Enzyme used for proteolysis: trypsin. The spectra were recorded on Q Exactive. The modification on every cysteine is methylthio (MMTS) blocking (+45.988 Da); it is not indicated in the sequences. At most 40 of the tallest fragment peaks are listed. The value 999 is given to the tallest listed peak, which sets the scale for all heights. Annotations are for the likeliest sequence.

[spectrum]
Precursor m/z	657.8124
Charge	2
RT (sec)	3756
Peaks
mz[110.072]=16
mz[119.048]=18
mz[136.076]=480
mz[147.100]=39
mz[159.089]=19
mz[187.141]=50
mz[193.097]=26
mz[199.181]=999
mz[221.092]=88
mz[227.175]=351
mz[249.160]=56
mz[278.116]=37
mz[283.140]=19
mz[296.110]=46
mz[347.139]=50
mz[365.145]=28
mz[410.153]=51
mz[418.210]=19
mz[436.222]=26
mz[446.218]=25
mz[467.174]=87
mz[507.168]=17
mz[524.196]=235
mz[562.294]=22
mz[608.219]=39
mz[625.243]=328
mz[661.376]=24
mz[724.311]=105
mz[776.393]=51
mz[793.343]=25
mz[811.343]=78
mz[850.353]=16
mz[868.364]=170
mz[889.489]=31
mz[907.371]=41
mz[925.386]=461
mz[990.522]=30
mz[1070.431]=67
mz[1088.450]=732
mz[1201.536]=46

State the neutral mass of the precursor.
The m/z less the proton mass (1.00728), all multiplied by 2, is 1313.610 Da.

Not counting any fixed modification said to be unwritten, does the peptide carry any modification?
No.

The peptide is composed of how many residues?
Length: 13 residues.

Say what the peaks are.
296.110,y2 +CK
410.153,y3 +N
467.174,y4 +G
524.196,y5 +G
625.243,y6 +T
724.311,y7 +V
811.343,y8 +S
868.364,y9 +G
925.386,y10 +G
1088.450,y11 +Y
1201.536,y12 +I
227.175,b2 +II
507.168,y5-NH3
608.219,y6-NH3
850.353,y9-H2O
907.371,y10-H2O
1070.431,y11-H2O
199.181,a2
193.097,int(YG-CO)
221.092,int(YG)
278.116,int(YGG)
365.145,int(YGGS)
136.076,imm(Y)

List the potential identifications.
IIYGGSVTGGNCK
Estimated probability: 0.99
Runners-up: none in contention

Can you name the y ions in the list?
y2, y3, y4, y5, y6, y7, y8, y9, y10, y11 and y12.

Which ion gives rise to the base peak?
mz=199.181; ion=a2; description=the first 2 residues (II), charge 1+, minus CO

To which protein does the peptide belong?
Triosephosphate isomerase (TPI1, P00940), residues 206 to 218.

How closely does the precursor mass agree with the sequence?
Referenced to the computed m/z of 657.8127, the error is -0.4 ppm.